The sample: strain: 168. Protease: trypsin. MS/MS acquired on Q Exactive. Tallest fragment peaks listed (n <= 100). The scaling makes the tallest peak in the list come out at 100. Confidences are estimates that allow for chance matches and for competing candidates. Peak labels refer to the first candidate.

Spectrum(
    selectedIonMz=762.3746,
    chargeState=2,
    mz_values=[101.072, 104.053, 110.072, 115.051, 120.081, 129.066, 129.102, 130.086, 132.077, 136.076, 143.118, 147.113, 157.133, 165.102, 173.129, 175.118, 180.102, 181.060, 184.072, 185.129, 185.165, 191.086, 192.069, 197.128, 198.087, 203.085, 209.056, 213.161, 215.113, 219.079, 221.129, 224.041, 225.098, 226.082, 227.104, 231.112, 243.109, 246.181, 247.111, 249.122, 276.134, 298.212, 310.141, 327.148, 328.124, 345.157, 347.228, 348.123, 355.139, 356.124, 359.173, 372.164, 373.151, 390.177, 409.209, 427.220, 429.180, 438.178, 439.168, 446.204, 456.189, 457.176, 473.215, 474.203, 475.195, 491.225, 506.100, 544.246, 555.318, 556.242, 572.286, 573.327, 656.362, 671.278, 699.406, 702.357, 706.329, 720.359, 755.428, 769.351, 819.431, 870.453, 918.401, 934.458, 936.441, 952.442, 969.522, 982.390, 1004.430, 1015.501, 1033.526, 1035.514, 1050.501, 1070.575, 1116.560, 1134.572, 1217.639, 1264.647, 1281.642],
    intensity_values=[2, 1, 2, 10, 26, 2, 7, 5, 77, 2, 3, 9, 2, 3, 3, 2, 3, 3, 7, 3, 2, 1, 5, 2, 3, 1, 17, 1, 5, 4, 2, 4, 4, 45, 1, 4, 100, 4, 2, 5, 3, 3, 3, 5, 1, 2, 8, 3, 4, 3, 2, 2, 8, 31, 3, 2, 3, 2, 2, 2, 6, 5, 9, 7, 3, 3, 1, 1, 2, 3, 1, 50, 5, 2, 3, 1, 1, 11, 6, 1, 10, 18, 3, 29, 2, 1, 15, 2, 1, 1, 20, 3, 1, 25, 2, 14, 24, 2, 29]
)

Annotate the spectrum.
243.109: b2
573.327: y5
226.082: b2-NH3
390.177: b3
1281.642: y11
934.458: y8
120.081: imm F
1070.575: y10-CH4SO
1217.639: y11-CH4SO
1033.526: y9
870.453: y8-CH4SO
969.522: y9-CH4SO
1134.572: y10
720.359: y6
819.431: y7
147.113: y1
473.215: b4-H2O
347.228: y3
373.151: b3-NH3
129.102: y1-H2O
474.203: b4-NH3
755.428: y7-CH4SO
249.122: int(FT)
656.362: y6-CH4SO
130.086: y1-NH3
215.113: a2
231.112: int(FT-H2O)
225.098: b2-H2O
246.181: y2
491.225: b4
276.134: int(QF)
427.220: int(PETV)
555.318: y5-H2O
221.129: int(FT-CO)
247.111: int(VM[+15.9949])
1116.560: y10-H2O
372.164: b3-H2O
101.072: imm Q
1015.501: y9-H2O
702.357: y6-H2O
572.286: b5-H2O
104.053: imm M
227.104: int(PE)

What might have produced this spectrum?
NQFTVDVM[+15.9949]PETVK, probability 99%

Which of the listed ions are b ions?
b2, b3 and b4.